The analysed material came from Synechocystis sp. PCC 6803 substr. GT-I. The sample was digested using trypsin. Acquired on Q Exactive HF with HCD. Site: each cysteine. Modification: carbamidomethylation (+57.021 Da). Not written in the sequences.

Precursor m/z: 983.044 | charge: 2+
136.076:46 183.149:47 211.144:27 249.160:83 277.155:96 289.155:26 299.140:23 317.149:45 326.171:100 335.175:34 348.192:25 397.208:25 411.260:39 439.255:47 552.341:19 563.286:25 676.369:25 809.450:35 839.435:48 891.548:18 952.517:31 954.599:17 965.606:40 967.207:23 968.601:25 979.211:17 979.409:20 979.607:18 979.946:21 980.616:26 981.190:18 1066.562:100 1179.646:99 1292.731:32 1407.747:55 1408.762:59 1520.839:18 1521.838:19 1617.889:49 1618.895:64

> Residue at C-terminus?
The residue is lysine (K).

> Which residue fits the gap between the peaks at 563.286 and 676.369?
They sit 113.083 apart, and that matches leucine or isoleucine (L/I) (residue mass 113.084).

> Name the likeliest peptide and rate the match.
LYAPLDIINIYLLDGMK (firm)

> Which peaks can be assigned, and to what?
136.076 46 immonium Y
183.149 47 int PL-CO
211.144 27 int PL
249.160 83 a_2
277.155 96 b_2
289.155 26 unassigned
299.140 23 unassigned
317.149 45 unassigned
326.171 100 int PLD
335.175 34 y_3
348.192 25 b_3
397.208 25 int APLD
411.260 39 unassigned
439.255 47 int PLDI
552.341 19 int PLDII
563.286 25 y_5
676.369 25 y_6
809.450 35 y_14++
839.435 48 y_7
891.548 18 unassigned
952.517 31 y_8
954.599 17 unassigned
965.606 40 unassigned
967.207 23 unassigned
968.601 25 unassigned
979.211 17 unassigned
979.409 20 unassigned
979.607 18 unassigned
979.946 21 unassigned
980.616 26 unassigned
981.190 18 unassigned
1066.562 100 y_9
1179.646 99 y_10
1292.731 32 y_11
1407.747 55 y_12
1408.762 59 y_12 13C
1520.839 18 y_13
1521.838 19 y_13 13C
1617.889 49 y_14
1618.895 64 y_14 13C

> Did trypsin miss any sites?
No.

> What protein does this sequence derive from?
Methionine synthase (metH, Q55786), residues 664 to 680.

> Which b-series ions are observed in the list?
b2 and b3.